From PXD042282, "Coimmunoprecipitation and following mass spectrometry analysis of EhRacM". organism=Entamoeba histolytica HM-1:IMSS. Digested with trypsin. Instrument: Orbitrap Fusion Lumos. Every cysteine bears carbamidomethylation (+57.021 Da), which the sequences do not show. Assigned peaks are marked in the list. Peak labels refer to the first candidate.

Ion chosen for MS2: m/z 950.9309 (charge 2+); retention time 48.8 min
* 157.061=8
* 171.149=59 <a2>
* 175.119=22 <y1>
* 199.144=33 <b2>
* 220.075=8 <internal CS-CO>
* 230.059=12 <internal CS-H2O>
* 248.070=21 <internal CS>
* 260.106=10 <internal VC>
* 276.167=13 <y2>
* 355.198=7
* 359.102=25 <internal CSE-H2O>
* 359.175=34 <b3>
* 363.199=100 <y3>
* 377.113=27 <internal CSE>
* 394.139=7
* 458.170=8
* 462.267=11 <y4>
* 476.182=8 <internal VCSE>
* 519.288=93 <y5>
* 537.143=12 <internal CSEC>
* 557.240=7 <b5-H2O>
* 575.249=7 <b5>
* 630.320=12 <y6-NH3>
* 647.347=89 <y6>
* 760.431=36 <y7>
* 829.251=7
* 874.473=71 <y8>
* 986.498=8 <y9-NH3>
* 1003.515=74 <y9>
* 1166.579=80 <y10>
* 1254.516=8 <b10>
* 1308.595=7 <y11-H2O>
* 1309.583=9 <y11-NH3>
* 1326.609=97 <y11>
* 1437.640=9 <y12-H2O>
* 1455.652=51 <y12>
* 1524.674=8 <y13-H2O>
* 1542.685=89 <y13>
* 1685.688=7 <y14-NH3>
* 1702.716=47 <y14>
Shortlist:
* VVCSECYENIQGVSTR, 99%
Mods: only the fixed ones
Calculated mass: 1899.8455 Da
Share of listed intensity explained: 97%
Protein: Gal/GalNAc lectin subunit Igl2 (EHI_065330, C4M6L0)
Protein positions: 572-587
Species: Entamoeba histolytica
Neutral mass: 1899.847 Da
Order not shown by the fragments: none